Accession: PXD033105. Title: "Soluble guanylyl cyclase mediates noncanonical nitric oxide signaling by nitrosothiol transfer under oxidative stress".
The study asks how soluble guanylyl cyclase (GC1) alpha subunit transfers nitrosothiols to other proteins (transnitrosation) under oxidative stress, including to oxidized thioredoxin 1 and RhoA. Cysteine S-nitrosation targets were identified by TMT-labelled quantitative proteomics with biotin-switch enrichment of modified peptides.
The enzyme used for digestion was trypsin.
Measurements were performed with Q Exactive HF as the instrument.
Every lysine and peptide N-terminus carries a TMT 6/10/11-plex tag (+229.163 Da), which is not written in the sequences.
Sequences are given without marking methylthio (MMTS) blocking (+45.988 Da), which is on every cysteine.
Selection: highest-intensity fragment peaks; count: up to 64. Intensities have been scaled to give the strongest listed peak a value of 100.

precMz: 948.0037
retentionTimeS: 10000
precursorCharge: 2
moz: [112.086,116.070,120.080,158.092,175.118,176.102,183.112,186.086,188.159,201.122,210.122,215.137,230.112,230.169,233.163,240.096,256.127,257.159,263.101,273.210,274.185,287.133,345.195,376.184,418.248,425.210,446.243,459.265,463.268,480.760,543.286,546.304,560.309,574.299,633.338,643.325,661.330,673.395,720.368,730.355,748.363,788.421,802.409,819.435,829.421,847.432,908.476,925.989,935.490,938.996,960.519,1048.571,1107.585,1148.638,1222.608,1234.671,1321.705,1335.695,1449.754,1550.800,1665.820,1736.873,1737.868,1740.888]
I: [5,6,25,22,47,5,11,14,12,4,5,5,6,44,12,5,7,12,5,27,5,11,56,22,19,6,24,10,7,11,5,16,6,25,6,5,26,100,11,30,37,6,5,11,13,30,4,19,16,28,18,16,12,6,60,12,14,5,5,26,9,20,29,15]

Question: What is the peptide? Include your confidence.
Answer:
  DTQSSVLFDITGQVR, firm

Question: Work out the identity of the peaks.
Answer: 673.395 [y6], 1222.608 [b9], 345.195 [b1], 175.118 [y1], 230.169 [whole tag], 748.363 [b5], 847.432 [b6], 730.355 [b5-H2O], 938.996 [parent-H2O^2], 661.330 [b4], 1550.800 [y14], 574.299 [b3], 120.080 [imm(F)], 446.243 [b2], 158.092 [y1-NH3], 376.184 [int. LFD], 418.248 [a2], 960.519 [b7], 935.490 [y8], 546.304 [a3], 1048.571 [y9], 1321.705 [y12], 186.086 [int. GQ], 829.421 [b6-H2O], 1234.671 [y11], 1107.585 [b8], 257.159 [y2-NH3], 287.133 [int. TGQ], 819.435 [a6], 720.368 [a5], 459.265 [y4], 560.309 [y5], 633.338 [a4], 788.421 [y7], 230.112 [int. TQ], 215.137 [int. IT], 543.286 [y5-NH3], 643.325 [b4-H2O], 263.101 [int. FD], 1449.754 [y13], 1335.695 [b10], 112.086 [imm(R-NH3)], 274.185 [y2]

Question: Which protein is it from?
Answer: Major vault protein (Mvp, Q62667, Rattus norvegicus), residues 68 to 82.